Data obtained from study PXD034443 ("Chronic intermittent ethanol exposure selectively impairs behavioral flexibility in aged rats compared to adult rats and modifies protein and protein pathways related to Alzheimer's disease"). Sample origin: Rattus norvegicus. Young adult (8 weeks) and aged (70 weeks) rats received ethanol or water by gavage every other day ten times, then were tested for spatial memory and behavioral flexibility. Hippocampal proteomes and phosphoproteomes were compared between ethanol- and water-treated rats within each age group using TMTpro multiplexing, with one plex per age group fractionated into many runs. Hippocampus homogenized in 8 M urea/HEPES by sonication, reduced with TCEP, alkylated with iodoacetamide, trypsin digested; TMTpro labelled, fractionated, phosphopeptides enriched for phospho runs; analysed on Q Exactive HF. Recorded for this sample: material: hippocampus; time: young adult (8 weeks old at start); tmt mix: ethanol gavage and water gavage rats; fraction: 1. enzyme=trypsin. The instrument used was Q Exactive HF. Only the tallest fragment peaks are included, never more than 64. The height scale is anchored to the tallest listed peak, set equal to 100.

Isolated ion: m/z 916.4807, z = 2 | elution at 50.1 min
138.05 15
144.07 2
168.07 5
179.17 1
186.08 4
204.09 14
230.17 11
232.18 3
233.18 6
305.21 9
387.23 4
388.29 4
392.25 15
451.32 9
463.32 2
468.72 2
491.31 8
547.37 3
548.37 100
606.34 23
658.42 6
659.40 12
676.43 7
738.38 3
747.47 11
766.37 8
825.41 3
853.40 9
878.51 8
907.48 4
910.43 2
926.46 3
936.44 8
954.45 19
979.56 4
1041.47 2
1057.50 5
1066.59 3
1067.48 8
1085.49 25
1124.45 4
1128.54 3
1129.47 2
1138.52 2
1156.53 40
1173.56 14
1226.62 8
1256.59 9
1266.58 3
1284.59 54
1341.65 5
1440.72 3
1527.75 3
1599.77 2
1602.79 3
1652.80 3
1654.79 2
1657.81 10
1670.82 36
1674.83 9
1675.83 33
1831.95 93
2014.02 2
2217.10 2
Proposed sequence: (+304.21)-SVN(+0.98)C(+57.02)STMAQPK(+304.21) - almost certain, 99%
Modifications: a TMTpro tag on the N-terminus, deamidation on N3, carbamidomethylation on C4 and a TMTpro tag on K11; Chemical formula: C64[13C]14H132N16[15N]4O25S2; Monoisotopic mass: 1830.9465 Da; Precursor error: +0.2 ppm; Explained intensity: 72%; Bonds covered: 10 of 10; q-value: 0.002; Protein match: Septin-7 (Septin7, Q9WVC0); Residues: 14-24; Species: Rattus norvegicus
Ion assignments:
138.05 15 ?
144.07 2 ?
168.07 5 ?
179.17 1 ?
186.08 4 ?
204.09 14 ?
230.17 11 ?
232.18 3 ?
233.18 6 ?
305.21 9 intact tag
387.23 4 ?
388.29 4 ?
392.25 15 b1
451.32 9 y1
463.32 2 a2
468.72 2 ?
491.31 8 b2
547.37 3 ?
548.37 100 y2
606.34 23 b3
658.42 6 y3-H2O
659.40 12 y3-NH3
676.43 7 y3
738.38 3 a4
747.47 11 y4
766.37 8 b4
825.41 3 a5
853.40 9 b5
878.51 8 y5
907.48 4 prec-H2O++
910.43 2 ?
926.46 3 a6
936.44 8 b6-H2O
954.45 19 b6
979.56 4 y6
1041.47 2 ?
1057.50 5 a7
1066.59 3 y7
1067.48 8 b7-H2O
1085.49 25 b7
1124.45 4 ?
1128.54 3 a8
1129.47 2 ?
1138.52 2 b8-H2O
1156.53 40 b8
1173.56 14 ?
1226.62 8 y8
1256.59 9 a9
1266.58 3 b9-H2O
1284.59 54 b9
1341.65 5 y9
1440.72 3 y10
1527.75 3 ?
1599.77 2 ?
1602.79 3 ?
1652.80 3 ?
1654.79 2 ?
1657.81 10 ?
1670.82 36 ?
1674.83 9 ?
1675.83 33 ?
1831.95 93 prec
2014.02 2 ?
2217.10 2 ?